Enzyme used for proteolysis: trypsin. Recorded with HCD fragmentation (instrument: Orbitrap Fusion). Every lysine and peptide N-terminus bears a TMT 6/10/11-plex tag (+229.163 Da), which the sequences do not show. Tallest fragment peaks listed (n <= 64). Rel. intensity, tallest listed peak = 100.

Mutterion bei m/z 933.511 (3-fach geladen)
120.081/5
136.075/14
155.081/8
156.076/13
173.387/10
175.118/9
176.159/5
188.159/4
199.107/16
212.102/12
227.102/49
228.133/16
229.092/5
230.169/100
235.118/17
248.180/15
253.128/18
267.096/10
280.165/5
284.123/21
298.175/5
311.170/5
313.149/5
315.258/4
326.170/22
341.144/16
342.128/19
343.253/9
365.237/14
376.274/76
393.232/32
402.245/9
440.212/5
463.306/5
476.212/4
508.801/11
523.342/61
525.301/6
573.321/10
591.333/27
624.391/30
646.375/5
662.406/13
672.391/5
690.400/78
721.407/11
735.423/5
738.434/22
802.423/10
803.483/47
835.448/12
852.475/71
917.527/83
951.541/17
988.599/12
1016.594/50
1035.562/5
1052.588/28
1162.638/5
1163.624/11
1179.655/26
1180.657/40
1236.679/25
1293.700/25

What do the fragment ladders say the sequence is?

With a charge of 3+, the precursor at m/z 933.511 amounts to 2797.511 Da as a neutral molecule.

y series from the C-terminal end, starting value H2O + H+ (19.018):
y1 376.274: +357.256 = K(+229.16)
y2 523.342: +147.068 = F
y3 624.391: +101.049 = T
y4 738.434: +114.043 = N
y5 852.475: +114.041 = N
y6 951.541: +99.066 = V
y7 1052.588: +101.047 = T
y8 1180.657: +128.069 = Q
From the last y ion to the whole peptide (MH+): 1617.86 = an unassigned stretch

Stepping through the b ions from the N-terminus, beginning from a proton (1.007):
b1 393.232: +392.225 = Y with the terminal +229.16
b3 591.333: +198.101 = a gap, perhaps P + T
b4 690.400: +99.067 = V
b5 803.483: +113.083 = L/I
b6 917.527: +114.044 = N
b7 1016.594: +99.067 = V
b8 1179.655: +163.061 = Y
b9 1236.679: +57.024 = G
b10 1293.700: +57.021 = G

Across the two ladders, b 1293.700 to the complement of y 1180.657: 325.17 = an unassigned stretch

Partial sequence: Y[gap 198.101]VLNVYGG[gap 325.17]QTVNNTFK. L is written for L/I.

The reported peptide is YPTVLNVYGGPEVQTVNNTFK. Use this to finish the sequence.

198.101 = PT (calculated 198.100)
325.17 = PEV (calculated 325.164)
The whole peptide comes to 2797.506 Da, against 2797.511 measured.

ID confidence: 99%
Annotated peaks:
immonium F 120.08
immonium Y 136.08
internal GP 155.08
internal PT 199.11
internal GGP 212.10
internal PE 227.10
internal LN 228.13
internal NN 229.09
cleaved tag 230.17
internal PTV-H2O 280.17
internal GPE 284.12
internal PTV 298.18
internal PEV 326.17
internal GGPE 341.14
a1 365.24
y1 376.27
b1 393.23
y2 523.34
internal PTVLN 525.30
b3-H2O 573.32
b3 591.33
y3 624.39
a4 662.41
b4-H2O 672.39
b4 690.40
y4-NH3 721.41
y4 738.43
b5 803.48
y5-NH3 835.45
y5 852.48
b6 917.53
y6 951.54
a7 988.60
b7 1016.59
y7-NH3 1035.56
y7 1052.59
b8-NH3 1162.64
y8-NH3 1163.62
b8 1179.66
y8 1180.66
b9 1236.68
b10 1293.70